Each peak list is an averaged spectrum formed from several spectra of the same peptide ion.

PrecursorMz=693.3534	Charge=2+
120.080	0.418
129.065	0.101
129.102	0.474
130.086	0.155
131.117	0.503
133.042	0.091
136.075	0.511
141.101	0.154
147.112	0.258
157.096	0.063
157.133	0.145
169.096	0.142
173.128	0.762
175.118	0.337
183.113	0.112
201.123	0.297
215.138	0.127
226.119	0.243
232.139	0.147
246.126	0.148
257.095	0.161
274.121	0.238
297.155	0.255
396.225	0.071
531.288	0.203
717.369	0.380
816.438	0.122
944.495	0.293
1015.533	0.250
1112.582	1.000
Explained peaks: 175.118 (y1), 232.139 (y2), 531.288 (y5), 717.369 (y6), 816.438 (y7), 944.495 (y9), 1015.533 (y10), 1112.582 (y11), 274.121 (b2), 246.126 (a2), 226.119 (int. PAG), 297.155 (int. PAGA), 396.225 (int. PAGAV), 133.042 (imm(C(cam)))
Hits: {"LC(cam)PAGAVWAVEGR": "99%"}
Calculated monoisotopic mass: 1384.6922 Da
Bond coverage: 8 of 12

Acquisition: Sample: Homo sapiens. Fragmentation by HCD.